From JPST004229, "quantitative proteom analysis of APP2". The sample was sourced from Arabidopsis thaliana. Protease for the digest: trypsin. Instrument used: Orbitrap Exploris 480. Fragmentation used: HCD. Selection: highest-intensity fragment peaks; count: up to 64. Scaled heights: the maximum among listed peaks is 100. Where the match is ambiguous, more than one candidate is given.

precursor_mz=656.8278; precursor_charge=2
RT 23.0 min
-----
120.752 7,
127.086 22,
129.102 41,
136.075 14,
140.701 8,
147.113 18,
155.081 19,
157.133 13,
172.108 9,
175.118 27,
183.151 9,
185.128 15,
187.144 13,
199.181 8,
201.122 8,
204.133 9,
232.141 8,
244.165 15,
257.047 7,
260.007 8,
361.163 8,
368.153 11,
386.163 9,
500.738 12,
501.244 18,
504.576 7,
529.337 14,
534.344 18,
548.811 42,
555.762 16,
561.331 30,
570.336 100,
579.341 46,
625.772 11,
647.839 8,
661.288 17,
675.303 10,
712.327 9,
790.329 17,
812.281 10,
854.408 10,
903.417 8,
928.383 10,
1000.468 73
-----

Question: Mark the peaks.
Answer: a2 at 157.13, y1 at 175.12, b2 at 185.13, y2 at 232.14, y9^2 at 500.74, y10-H2O^2 at 555.76, y6 at 661.29, y7 at 790.33, y8 at 903.42, y9 at 1000.47

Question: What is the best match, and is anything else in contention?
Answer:
  LAQPLEGNEEGR (0.99)

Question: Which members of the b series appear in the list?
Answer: b2.

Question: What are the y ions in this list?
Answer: y1, y2, y6, y7, y8 and y9.